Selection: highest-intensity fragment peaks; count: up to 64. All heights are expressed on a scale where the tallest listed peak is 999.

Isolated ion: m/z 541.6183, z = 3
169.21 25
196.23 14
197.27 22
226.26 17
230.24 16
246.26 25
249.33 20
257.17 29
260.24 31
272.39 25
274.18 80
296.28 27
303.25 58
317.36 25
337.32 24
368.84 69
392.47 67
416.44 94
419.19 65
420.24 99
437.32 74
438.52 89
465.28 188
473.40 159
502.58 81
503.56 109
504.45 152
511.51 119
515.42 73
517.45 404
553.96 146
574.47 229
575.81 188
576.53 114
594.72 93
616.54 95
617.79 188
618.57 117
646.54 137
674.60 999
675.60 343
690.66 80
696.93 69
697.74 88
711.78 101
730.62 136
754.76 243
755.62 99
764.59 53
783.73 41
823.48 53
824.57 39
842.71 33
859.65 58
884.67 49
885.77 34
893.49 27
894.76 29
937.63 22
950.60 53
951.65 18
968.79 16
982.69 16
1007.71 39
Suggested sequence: SNDK(+57.02)VYENVTGLVK (prob. 0.30); or SND(+57.02)KVYENVTGLVK (prob. 0.20); or (+57.02)-SNDKVYENVTGLVK (prob. 0.20)
Same sequence; the site is what is uncertain.
Assigned peaks, taking the likeliest candidate:
169.21 25 ?
196.23 14 ?
197.27 22 ?
226.26 17 ?
230.24 16 ?
246.26 25 y2
249.33 20 ?
257.17 29 ?
260.24 31 ?
272.39 25 ?
274.18 80 ?
296.28 27 ?
303.25 58 ?
317.36 25 b3
337.32 24 ?
368.84 69 ?
392.47 67 ?
416.44 94 y4
419.19 65 ?
420.24 99 ?
437.32 74 ?
438.52 89 b7-H2O^2
465.28 188 ?
473.40 159 ?
502.58 81 ?
503.56 109 ?
504.45 152 b8^2
511.51 119 ?
515.42 73 ?
517.45 404 y5
553.96 146 b9^2
574.47 229 ?
575.81 188 ?
576.53 114 ?
594.72 93 ?
616.54 95 y6
617.79 188 ?
618.57 117 ?
646.54 137 ?
674.60 999 ?
675.60 343 ?
690.66 80 ?
696.93 69 ?
697.74 88 ?
711.78 101 y12^2
730.62 136 y7
754.76 243 ?
755.62 99 ?
764.59 53 b6
783.73 41 ?
823.48 53 ?
824.57 39 ?
842.71 33 ?
859.65 58 y8
884.67 49 ?
885.77 34 ?
893.49 27 b7
894.76 29 ?
937.63 22 ?
950.60 53 ?
951.65 18 ?
968.79 16 ?
982.69 16 ?
1007.71 39 b8

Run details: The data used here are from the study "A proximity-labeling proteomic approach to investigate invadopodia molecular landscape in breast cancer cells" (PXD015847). Sample: Homo sapiens. Sample conditions: strain: MDA-MB-231; material: cells; extract: avidin pulldown of biotinylated proteins. The peptides result from digestion with trypsin. Acquired on LTQ Orbitrap Velos. Low-resolution MS/MS; allow 0.5 m/z on fragment masses.